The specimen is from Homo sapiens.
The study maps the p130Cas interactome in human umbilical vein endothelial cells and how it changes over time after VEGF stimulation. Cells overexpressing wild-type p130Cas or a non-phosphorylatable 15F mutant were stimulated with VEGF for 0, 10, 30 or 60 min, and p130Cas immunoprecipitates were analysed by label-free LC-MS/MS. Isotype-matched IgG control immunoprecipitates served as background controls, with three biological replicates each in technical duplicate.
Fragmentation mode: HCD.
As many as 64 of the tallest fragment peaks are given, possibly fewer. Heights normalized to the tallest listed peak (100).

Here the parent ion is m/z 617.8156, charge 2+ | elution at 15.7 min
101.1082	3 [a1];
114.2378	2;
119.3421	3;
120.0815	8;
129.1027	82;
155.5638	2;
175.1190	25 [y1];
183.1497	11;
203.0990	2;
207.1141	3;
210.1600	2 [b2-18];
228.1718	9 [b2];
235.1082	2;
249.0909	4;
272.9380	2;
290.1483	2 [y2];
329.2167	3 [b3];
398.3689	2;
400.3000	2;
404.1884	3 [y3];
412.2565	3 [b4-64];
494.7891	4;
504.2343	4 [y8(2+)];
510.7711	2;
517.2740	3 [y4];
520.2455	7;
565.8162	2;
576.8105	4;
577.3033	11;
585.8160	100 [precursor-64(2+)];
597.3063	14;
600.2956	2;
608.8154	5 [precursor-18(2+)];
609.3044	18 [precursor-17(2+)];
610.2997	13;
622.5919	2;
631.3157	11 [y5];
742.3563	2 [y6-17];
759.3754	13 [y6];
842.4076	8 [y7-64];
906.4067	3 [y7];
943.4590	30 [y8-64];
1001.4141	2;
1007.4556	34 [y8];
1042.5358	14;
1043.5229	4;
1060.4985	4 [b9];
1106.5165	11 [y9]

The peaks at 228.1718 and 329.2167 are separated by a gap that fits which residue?
The observed gap, 101.0449, agrees with the residue mass of threonine (T), 101.0477.

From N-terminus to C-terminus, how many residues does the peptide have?
10 residues in total.

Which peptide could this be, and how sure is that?
KVTM(+15.99)QNLNDR, 99%